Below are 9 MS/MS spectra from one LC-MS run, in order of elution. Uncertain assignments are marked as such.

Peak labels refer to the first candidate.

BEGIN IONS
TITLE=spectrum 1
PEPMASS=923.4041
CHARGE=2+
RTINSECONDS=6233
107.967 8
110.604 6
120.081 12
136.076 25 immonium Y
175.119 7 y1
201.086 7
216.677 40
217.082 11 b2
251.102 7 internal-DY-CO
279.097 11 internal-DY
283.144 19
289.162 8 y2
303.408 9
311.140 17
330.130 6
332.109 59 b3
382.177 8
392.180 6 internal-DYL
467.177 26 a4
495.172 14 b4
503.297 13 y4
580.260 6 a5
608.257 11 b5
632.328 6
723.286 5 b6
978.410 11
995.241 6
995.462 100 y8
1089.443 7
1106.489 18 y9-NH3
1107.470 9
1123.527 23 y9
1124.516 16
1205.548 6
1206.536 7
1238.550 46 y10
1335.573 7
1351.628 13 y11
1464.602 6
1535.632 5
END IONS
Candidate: TDDYLDQPCYETINR
Match confidence: high, 99%
Molecular formula: C78H116N20O30S | Calculated mass: 1844.7887 Da | Mass error: +2.7 ppm | Bonds covered: 9 of 14 | Species: Homo sapiens

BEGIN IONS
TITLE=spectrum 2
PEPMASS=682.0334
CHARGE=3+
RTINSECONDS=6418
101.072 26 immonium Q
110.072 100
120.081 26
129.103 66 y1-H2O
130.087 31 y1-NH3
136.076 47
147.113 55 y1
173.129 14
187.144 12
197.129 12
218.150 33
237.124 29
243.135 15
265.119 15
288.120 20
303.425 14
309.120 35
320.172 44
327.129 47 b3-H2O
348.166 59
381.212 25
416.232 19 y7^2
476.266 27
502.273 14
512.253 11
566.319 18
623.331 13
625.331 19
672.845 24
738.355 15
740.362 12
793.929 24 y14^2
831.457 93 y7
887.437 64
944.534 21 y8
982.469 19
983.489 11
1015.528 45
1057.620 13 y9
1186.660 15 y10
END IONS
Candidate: ESQISAEIELLPTN(deam)DKKK
Match confidence: medium, 75%
Alternative assignments: none of these - very low, 25%

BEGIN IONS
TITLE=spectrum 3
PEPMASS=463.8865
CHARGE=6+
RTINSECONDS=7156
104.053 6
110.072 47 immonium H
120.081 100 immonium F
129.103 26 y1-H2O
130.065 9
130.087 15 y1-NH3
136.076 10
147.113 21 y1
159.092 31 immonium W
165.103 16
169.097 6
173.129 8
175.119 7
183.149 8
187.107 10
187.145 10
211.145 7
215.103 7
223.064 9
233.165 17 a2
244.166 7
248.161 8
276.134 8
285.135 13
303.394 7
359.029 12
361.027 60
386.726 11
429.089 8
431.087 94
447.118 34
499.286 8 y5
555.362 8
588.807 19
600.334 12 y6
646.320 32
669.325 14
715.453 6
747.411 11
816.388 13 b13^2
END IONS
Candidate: LFQFHFHWGSTNEHGSEHTVD(-h2o)GVK
Match confidence: very low, 35%
Alternative assignments: none of these - medium, 65%

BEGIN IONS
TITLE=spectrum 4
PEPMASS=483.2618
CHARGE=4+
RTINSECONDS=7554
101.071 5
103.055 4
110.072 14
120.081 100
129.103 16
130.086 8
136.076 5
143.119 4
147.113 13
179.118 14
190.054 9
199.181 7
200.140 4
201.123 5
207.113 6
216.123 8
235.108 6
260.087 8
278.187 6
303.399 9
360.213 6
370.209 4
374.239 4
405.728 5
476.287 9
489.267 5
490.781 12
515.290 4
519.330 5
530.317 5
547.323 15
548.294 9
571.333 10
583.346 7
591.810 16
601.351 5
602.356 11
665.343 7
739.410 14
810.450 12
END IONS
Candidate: unidentified

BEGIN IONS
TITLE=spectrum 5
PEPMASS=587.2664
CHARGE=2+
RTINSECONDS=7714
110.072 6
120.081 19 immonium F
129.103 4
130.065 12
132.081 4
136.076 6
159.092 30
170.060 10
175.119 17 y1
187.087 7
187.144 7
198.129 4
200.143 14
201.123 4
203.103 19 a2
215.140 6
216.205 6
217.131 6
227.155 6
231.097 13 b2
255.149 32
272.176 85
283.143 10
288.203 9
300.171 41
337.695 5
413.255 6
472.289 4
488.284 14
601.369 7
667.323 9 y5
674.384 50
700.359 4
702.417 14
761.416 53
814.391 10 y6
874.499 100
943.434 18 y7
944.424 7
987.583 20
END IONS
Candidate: TEEFCEIFR
Match confidence: medium, 80%
Alternative assignments: none of these - very low, 20%

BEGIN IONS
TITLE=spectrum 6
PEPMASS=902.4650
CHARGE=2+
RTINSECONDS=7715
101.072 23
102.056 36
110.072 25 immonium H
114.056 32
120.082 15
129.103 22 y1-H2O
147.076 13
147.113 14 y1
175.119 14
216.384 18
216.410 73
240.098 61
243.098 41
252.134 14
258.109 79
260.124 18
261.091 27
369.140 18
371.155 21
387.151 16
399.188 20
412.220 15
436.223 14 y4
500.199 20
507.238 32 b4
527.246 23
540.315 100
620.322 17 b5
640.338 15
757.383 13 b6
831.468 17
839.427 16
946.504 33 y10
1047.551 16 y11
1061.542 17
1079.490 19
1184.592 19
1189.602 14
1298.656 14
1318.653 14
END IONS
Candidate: C(pyrocam)IIHLHTPATAAVSAMK
Match confidence: very low, 35%
Alternative assignments: none of these - medium, 65%

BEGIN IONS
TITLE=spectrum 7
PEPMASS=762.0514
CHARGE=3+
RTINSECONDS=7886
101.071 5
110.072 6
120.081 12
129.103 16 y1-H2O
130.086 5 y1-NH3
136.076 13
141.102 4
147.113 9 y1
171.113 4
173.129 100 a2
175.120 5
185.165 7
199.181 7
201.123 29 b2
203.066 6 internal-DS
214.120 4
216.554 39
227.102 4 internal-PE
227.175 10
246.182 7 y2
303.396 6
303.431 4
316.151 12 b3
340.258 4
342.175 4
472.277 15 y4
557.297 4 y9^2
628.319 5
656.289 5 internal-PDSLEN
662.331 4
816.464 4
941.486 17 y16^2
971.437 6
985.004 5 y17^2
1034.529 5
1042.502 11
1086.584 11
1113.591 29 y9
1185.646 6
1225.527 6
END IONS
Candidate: SIDSPDSLENIPEKWTPEVK
Match confidence: fairly high, 90%
Molecular formula: C101H158N24O36 | Calculated mass: 2283.1271 Da | Mass error: +2.3 ppm | Bonds covered: 7 of 19 | Termini: one end was not made by the enzyme

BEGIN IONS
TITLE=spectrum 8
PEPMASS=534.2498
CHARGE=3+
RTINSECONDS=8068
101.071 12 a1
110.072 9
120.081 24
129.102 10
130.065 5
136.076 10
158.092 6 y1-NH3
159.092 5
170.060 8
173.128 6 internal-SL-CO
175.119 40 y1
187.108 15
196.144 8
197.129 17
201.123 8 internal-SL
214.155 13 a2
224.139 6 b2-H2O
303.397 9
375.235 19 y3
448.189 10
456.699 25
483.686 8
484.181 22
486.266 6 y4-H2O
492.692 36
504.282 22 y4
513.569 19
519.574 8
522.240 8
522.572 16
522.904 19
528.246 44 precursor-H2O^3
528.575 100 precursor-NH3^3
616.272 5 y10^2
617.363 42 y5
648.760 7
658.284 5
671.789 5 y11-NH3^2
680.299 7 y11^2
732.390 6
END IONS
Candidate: QLQSLTC(cam)DLESLR, carrying a calcium ion in place of two protons (+37.947 Da) at an undetermined site
Match confidence: fairly high, 90%
Species: Homo sapiens

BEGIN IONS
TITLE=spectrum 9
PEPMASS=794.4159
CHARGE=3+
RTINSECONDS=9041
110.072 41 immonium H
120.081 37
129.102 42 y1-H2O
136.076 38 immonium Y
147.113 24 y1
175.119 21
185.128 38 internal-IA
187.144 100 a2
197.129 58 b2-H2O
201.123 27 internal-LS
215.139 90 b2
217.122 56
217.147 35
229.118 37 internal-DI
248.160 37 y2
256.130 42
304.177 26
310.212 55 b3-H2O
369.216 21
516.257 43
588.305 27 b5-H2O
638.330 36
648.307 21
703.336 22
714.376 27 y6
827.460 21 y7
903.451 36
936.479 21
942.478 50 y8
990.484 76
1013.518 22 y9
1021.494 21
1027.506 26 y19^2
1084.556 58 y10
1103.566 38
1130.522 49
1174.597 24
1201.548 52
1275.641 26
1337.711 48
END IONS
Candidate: LTLYDIAHTP(ox)GVAADLSHIETK
Match confidence: very low, 20%
Alternative assignments: LTLYDIAH(ox)TPGVAADLSHIETK - very low, 15%; none of these - medium, 65%

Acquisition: Organism of origin: Homo sapiens. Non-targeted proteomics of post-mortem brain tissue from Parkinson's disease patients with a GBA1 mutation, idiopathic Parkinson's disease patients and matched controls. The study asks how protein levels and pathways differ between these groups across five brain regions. Experimental condition: material: brain tissue; clinical group: idiopathic Parkinson's disease. Proteins were subjected to digestion with trypsin. Acquisition details: instrument Q Exactive HF, fragmentation HCD.